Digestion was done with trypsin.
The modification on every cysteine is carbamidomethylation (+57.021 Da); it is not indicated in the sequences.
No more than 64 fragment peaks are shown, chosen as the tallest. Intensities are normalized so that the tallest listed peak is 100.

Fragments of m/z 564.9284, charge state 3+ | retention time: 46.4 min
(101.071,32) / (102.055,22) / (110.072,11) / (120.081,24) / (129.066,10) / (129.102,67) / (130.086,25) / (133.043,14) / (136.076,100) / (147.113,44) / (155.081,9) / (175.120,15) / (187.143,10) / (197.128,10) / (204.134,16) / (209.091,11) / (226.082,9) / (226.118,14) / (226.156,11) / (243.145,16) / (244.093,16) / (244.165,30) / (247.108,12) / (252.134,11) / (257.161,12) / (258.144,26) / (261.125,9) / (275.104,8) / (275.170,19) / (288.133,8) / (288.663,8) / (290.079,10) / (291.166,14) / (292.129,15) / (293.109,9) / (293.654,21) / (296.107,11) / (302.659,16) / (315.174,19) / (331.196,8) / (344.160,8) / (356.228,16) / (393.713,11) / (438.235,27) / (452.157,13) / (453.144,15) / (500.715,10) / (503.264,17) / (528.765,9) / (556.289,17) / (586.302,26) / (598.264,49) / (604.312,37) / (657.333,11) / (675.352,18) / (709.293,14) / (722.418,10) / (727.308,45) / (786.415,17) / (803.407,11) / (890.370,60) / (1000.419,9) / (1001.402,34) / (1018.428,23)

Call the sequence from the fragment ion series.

The precursor, m/z 564.9284 with charge state 3+, has neutral mass 1691.763 Da.

y ladder from the C-terminus, baseline water + proton = 19.018:
y1 147.113: +128.095 = K
y2 275.170: +128.057 = Q
y3 438.235: +163.065 = Y
y4 598.264: +160.029 = C(+57.02)
y5 727.308: +129.044 = E
y6 890.370: +163.062 = Y
y7 1018.428: +128.058 = Q
Mass difference, last y ion to MH+: 674.34 = residues left unassigned

b ions in order from the N-terminus, measured from a proton (1.007):
b2 243.145: +242.138 = perhaps E + L/I, or K + N (order unknown)
b3 356.228: +113.083 = L/I
b4 503.264: +147.036 = M(+15.99)
b5 604.312: +101.048 = T
b6 675.352: +71.040 = A
b7 803.407: +128.055 = Q

That gives <242.138>LM(ox)TAQYECYQK; these steps do not settle the rest. Each L may be isoleucine.

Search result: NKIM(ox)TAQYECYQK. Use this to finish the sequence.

NK accounts for the 242.138 gap (calc. 242.138).
The whole peptide comes to 1691.765 Da, against 1691.763 measured.

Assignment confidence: 0.99
Peaks accounted for: immonium Y (136.08), y1-18 (129.10), y6 (890.37), y4 (598.26), y5 (727.31), y1 (147.11), b5 (604.31), y7-17 (1001.40), immonium Q (101.07), y3 (438.24), b5-18 (586.30), y2-17 (258.14), y1-17 (130.09), y7 (1018.43), immonium E (102.06), b5-18^2 (293.65), y2 (275.17), b6 (675.35), b4 (503.26), b2 (243.15), b3 (356.23), b5^2 (302.66), int QY (292.13), int YEC (453.14), y5-18 (709.29), b2-17 (226.12), immonium C(cam) (133.04), int CYQ (452.16), y2-18 (257.16), b4^2 (252.13), b7 (803.41), b6-18 (657.33), y7-18^2 (500.72), int EC (290.08), int IM(ox) (261.13), y7-18 (1000.42)